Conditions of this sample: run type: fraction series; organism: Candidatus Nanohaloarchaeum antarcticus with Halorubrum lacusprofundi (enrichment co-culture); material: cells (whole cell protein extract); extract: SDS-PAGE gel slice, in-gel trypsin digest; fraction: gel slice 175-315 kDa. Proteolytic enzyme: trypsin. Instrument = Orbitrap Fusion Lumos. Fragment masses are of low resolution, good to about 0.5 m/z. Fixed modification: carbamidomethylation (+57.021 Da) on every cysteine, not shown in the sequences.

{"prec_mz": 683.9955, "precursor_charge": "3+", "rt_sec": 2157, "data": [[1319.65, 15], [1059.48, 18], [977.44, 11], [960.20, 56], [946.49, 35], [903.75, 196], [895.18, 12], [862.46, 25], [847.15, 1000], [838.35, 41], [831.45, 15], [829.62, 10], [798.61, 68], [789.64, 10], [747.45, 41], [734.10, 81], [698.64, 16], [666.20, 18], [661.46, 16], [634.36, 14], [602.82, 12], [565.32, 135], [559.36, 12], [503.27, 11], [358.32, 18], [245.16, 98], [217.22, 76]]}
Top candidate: MLIPEAFRDDDLMEQAR
Probability: 0.99
Elemental formula: C87H140N24O29S2
Calculated mass: 2048.9659 Da
Precursor mass error: -0.6 ppm
Matched intensity: 88%
Bond coverage: 10 of 16
Order not fixed by the main ion series: A6-D9, E14-R17
Peak annotations: y4 at 503.27; y5 at 634.36; y6 at 747.45; y7 at 862.46; y8 at 977.44; y12++ at 734.10; y13++ at 798.61; y14++ at 847.15; y14+++ at 565.32; y15++ at 903.75; y16++ at 960.20; b2 at 245.16; a2 at 217.22